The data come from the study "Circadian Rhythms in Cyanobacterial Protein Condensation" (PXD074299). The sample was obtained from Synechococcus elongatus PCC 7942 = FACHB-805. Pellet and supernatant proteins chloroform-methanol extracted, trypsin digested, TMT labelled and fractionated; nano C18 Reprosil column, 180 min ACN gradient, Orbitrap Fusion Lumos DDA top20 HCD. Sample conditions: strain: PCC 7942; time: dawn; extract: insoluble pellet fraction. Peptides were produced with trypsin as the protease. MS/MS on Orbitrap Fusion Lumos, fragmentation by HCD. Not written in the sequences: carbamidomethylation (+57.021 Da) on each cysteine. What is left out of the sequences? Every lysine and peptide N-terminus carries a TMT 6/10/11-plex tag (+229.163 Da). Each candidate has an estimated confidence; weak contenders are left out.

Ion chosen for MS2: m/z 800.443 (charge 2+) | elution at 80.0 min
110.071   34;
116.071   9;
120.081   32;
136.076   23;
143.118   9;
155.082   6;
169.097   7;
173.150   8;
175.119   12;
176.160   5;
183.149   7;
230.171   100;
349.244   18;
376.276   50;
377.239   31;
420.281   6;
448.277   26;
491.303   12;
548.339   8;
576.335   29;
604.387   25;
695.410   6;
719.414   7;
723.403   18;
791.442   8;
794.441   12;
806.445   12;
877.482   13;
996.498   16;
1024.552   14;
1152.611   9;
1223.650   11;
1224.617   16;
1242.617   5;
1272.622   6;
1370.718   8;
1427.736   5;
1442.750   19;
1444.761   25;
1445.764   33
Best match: FAQFASDLDK [99%]
Modified residues: only the fixed ones
Calculated monoisotopic mass: 1598.8710 Da
Intensity explained: 68%
Backbone bonds with an ion: 9 of 9
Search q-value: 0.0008
Cleavage: one end was not made by the enzyme
Residues the ladder does not order: none
Ion assignments: 376.28 (y1); 491.30 (y2); 604.39 (y3); 719.41 (y4); 806.45 (y5); 877.48 (y6); 1024.55 (y7); 1152.61 (y8); 1223.65 (y9); 377.24 (b1); 448.28 (b2); 576.34 (b3); 723.40 (b4); 794.44 (b5); 996.50 (b7); 1224.62 (b9); 349.24 (a1); 420.28 (a2); 548.34 (a3); 695.41 (a4); 791.44 (precursor-H2O++); 120.08 (immonium F); 230.17 (whole tag)